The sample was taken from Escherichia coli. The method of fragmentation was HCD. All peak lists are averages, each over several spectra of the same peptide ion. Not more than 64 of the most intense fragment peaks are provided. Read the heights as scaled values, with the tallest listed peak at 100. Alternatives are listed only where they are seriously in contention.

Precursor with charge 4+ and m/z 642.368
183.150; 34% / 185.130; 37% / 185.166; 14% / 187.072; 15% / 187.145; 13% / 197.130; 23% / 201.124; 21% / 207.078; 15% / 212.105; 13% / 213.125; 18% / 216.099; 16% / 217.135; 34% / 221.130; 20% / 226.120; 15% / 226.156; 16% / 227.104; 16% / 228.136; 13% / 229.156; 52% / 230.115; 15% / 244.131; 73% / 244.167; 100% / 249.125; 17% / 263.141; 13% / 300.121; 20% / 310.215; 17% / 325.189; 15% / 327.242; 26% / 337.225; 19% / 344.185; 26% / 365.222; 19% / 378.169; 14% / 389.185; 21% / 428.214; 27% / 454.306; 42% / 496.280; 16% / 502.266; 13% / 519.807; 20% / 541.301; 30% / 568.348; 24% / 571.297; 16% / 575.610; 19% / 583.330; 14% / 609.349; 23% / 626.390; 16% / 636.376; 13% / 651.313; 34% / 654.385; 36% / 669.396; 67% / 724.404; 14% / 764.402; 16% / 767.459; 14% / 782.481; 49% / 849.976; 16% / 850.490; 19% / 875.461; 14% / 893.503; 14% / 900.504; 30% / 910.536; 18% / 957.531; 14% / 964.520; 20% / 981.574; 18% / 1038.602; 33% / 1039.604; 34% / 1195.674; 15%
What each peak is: y2 at 244.167 | y4 at 454.306 | y5 at 568.348 | y6 at 669.396 | y7 at 782.481 | y8 at 910.536 | y9 at 981.574 | y11 at 1195.674 | y15++ at 849.976 | y16++ at 900.504 | b2 at 185.130 | b6 at 541.301 | b7 at 654.385 | y2-H2O at 226.156 | b4-H2O at 337.225 | b7-H2O at 636.376 | a7 at 626.390 | int GIG at 228.136 | int NPL at 325.189 | int TFE at 378.169 | y15++ isotope at 850.490
Shortlist:
1. LAGIGELITFEVKDVAQLTNPLPK | 99%
Elemental formula: C118H196N28O35
Matched intensity: 40%
Backbone bonds with an ion: 13 of 23
Protein: Ribosomal RNA large subunit methyltransferase K/L (rlmL, P75864)
Protein positions: 277-300
Protein's organism: Escherichia coli
Stretches of unproven order: L1-A2, G3-E6, F10-K13, D14-V15, P21-L22, P23-K24